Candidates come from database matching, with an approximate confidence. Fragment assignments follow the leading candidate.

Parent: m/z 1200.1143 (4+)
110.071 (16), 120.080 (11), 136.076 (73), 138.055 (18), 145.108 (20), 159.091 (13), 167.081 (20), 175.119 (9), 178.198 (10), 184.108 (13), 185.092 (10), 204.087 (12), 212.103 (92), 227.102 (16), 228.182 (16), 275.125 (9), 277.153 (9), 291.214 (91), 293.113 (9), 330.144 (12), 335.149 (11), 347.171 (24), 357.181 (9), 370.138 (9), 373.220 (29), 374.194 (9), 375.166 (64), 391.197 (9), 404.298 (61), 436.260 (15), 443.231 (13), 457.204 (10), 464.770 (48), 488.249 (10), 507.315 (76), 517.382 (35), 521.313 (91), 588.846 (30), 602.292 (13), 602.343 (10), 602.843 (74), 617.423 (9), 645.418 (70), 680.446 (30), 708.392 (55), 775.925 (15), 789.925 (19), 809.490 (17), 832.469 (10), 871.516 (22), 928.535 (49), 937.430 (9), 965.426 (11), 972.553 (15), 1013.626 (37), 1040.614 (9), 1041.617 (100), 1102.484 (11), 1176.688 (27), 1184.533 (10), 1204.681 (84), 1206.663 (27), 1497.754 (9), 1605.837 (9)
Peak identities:
* 110.071 = imm H
* 120.080 = imm F
* 136.076 = imm Y
* 145.108 = tag ion
* 159.091 = imm W
* 167.081 = internal-PS-H2O
* 184.108 = internal-PN-CO
* 185.092 = internal-PS
* 212.103 = internal-PN
* 227.102 = internal-PE
* 275.125 = internal-HH
* 277.153 = internal-LY
* 291.214 = y1
* 293.113 = internal-YE
* 373.220 = b2
* 374.194 = internal-HHV
* 375.166 = internal-YPN
* 391.197 = internal-NYL
* 404.298 = y2
* 436.260 = b5++
* 457.204 = internal-PSSGQ
* 464.770 = b6++
* 488.249 = internal-LYPN
* 517.382 = y3
* 521.313 = b7++
* 602.292 = internal-PNYLN
* 602.843 = b8++
* 617.423 = a3
* 645.418 = b3
* 680.446 = y4
* 708.392 = b10++
* 789.925 = b11++
* 809.490 = y5
* 871.516 = b5
* 928.535 = b6
* 972.553 = y6
* 1013.626 = a7
* 1041.617 = b7
* 1176.688 = a8
* 1204.681 = b8
* 1206.663 = y8
* 1605.837 = y13
Possible peptides: {"[iTRAQ4plex]-LDK[iTRAQ4plex]PEGLYPNYLNPSSGQWGQHHVSVGGLGDSFYEYLLK[iTRAQ4plex]": "highly likely"}
Formula: C213[13C]9H326N53[15N]3O63
Calculated monoisotopic mass: 4796.4240 Da
Precursor mass error: +0.8 ppm
Bond coverage: 16 of 38

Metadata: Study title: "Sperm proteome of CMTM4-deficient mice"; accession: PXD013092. Taxon: Mus musculus. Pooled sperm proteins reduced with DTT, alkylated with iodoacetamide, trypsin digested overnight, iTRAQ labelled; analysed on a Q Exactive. The protein sample was treated with trypsin for digestion. These spectra were measured on Q Exactive.